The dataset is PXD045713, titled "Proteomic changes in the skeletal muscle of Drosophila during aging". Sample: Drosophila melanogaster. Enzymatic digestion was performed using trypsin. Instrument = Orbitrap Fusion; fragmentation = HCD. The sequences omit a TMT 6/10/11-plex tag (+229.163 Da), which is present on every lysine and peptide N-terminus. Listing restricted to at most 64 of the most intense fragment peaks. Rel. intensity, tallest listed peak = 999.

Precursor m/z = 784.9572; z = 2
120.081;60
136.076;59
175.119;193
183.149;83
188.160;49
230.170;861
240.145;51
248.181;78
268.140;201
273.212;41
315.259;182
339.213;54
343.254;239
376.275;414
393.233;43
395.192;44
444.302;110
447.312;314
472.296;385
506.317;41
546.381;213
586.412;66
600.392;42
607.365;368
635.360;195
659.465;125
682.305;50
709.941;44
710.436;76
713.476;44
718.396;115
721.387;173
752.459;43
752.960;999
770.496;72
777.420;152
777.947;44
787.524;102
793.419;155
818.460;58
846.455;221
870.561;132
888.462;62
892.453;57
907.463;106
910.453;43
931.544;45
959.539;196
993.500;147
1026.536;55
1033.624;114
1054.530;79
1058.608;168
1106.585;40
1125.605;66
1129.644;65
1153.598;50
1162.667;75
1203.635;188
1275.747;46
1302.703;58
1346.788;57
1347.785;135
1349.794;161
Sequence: LEYM[Oxidation]QLVAK (0.99)
PTMs: oxidation on M4 | Calculated mass: 1567.9049 Da | Intensity explained: 64% | Bond coverage: 8 of 8 | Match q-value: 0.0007 | From protein: Muscle-specific protein 300 kDa (Msp300, M9MRD1) | Residues: 7559-7567 | Observed mass: 1567.900 Da
What each peak is: prec-CH4SO^2+ (752.96), whole tag (230.17), y1 (376.28), b2 (472.30), a3 (607.37), y2 (447.31), b1 (343.25), b5-CH4SO (846.46), y3 (546.38), b6-CH4SO (959.54), b3 (635.36), a1 (315.26), b7-CH4SO (1058.61), y6-CH4SO (870.56), y4 (659.47), b4-CH4SO (718.40), y7-CH4SO (1033.62), a2 (444.30), y5 (787.52), y8-CH4SO (1162.67), y5-NH3 (770.50), b8-CH4SO (1129.64), Imm-Y (136.08), b5 (910.45)